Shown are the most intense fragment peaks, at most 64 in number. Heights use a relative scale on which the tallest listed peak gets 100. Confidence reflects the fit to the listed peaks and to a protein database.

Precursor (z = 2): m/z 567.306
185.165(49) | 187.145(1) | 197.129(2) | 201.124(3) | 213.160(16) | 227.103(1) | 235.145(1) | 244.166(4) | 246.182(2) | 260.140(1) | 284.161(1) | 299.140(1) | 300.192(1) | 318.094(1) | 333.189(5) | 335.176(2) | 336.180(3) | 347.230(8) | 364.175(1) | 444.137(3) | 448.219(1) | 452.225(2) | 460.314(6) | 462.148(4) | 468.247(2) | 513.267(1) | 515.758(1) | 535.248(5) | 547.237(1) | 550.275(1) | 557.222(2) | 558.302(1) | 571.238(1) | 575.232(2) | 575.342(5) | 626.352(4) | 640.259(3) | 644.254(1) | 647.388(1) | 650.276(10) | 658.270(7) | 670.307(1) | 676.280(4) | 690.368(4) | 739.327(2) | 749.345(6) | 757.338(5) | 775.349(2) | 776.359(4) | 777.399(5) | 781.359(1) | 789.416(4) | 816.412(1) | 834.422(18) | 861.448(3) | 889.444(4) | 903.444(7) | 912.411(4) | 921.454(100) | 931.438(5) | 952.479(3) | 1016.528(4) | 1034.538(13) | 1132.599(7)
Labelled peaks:
| m/z | ion |
|---|---|
| 246.182 | y2 +VK |
| 347.230 | y3 +T |
| 460.314 | y4 +L |
| 575.342 | y5 +D |
| 690.368 | y6 +D |
| 777.399 | y7 +S |
| 834.422 | y8 +G |
| 921.454 | y9 +S |
| 1034.538 | y10 +L |
| 213.160 | b2 +VL |
| 300.192 | b3 +S |
| 816.412 | y8-H2O |
| 903.444 | y9-H2O |
| 452.225 | y9-H2O²⁺ |
| 1016.528 | y10-H2O |
| 185.165 | a2 |
| 558.302 | precursor-H2O²⁺ |
| 201.124 | internal LS |
| 318.094 | internal SDD |
Putative IDs:
* VLSGSDDLTVK (confidence 0.99)
Modified residues: none
Share of listed intensity explained: 66%
Bond coverage: 9 of 10
Protein: Coatomer subunit beta' (SEC27, P41811)
Position in protein: 112-122
Species: Saccharomyces cerevisiae
Neutral mass: 1132.597 Da
Peptide ends: one end was not made by the enzyme
Order not shown by the fragments: V10-K11

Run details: The sample material stems from Saccharomyces cerevisiae. Experimental condition: material: affinity pull-down eluate. Proteins were proteolysed with trypsin. MS used: Orbitrap Fusion Lumos. Peaks come from MaxQuant's processed lists, in which most multiply charged fragments are given as 1+.